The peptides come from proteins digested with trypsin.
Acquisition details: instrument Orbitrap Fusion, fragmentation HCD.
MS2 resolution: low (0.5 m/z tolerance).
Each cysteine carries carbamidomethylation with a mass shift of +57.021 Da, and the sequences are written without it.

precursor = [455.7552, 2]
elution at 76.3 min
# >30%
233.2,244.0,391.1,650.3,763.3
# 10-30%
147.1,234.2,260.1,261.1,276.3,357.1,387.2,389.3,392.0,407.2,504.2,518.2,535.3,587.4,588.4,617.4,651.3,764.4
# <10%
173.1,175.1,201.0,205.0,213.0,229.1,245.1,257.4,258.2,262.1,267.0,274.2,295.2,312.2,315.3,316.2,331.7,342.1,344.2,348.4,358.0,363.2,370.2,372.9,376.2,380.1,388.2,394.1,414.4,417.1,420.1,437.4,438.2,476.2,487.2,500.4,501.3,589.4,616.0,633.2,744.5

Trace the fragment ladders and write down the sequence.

The 2+ precursor ion, m/z 455.7552, has neutral mass 909.496 Da.

y ions, from the C-terminus, starting at water plus a proton (19.018):
y1 147.1: +128.1 = K/Q
y2 260.1: +113.0 = L/I
y3 407.2: +147.1 = F
y4 535.3: +128.1 = K/Q
y5 650.3: +115.0 = D
y6 763.3: +113.0 = L/I
Delta mass, final y ion to intact peptide (MH+): 147.2 = F

Series: b; read from: N-terminus; start: a proton (1.007):
b2 261.1: +260.1 = tentatively E + M, or F + L/I, or L/I + M(+15.99), or P + Y, order unknown
b3 376.2: +115.1 = D
b4 504.2: +128.0 = K/Q
b5 651.3: +147.1 = F
b6 764.4: +113.1 = L/I
Delta mass, final b ion to full peptide (MH+ minus water): 128.1 = K/Q

The peptide that matches is FLDQFLK, with a calculated mass of 909.496 Da. Telling L from I or K from Q takes more than these masses.

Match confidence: 99%
Interpreted peaks: {"y_5+": 650.3, "a_2+": 233.2, "y_6+": 763.3, "y_4+": 535.3, "y_3+": 407.2, "b_6+": 764.4, "b_2+": 261.1, "y_1+": 147.1, "b_5+": 651.3, "b_4+": 504.2, "y_3-H2O+": 389.3, "y_2+": 260.1, "y_4-NH3+": 518.2, "b_3+": 376.2, "b_4-NH3+": 487.2}